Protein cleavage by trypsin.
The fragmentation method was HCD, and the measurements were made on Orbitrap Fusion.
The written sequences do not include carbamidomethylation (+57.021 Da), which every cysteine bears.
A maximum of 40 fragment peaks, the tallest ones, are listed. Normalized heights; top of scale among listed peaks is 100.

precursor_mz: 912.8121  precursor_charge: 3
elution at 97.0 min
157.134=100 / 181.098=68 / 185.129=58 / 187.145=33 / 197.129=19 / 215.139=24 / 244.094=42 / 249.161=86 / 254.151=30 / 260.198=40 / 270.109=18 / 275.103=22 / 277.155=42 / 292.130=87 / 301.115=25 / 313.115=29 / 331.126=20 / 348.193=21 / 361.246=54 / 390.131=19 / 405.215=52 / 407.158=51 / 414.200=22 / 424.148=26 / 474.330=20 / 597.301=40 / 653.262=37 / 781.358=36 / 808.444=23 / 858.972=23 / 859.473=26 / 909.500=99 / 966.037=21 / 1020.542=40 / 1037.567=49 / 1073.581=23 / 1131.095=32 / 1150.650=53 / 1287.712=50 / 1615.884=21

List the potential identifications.
AIYQDGGTITTGTGLHIQGSGSFLTLK
Reliability: 0.99
Runners-up: none

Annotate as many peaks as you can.
157.134,a(2)+
185.129,b(2)+
187.145,int(TI-CO)
197.129,int(TI-H2O)
215.139,int(TI)
244.094,int(QD)
249.161,int(IY-CO)
260.198,y(2)+
277.155,int(IY)
292.130,int(YQ)
301.115,int(QDG)
331.126,int(DGGT)
348.193,b(3)+
361.246,y(3)+
405.215,int(IYQ)
407.158,int(YQD)
474.330,y(4)+
808.444,y(16)++
858.972,y(17)++
859.473,y(17)++ isotope
909.500,y(9)+
966.037,y(19)++
1020.542,y(10)-NH3+
1037.567,y(10)+
1073.581,y(22)++
1131.095,y(23)++
1150.650,y(11)+
1287.712,y(12)+
1615.884,y(16)+

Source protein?
Outer membrane autotransporter barrel domain protein (HMPREF0397_1639, D5REK4), residues 2002 to 2028.

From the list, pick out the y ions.
y2, y3, y4, y9, y10, y11, y12, y16, y17, y19, y22 and y23.

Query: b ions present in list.
b2 and b3.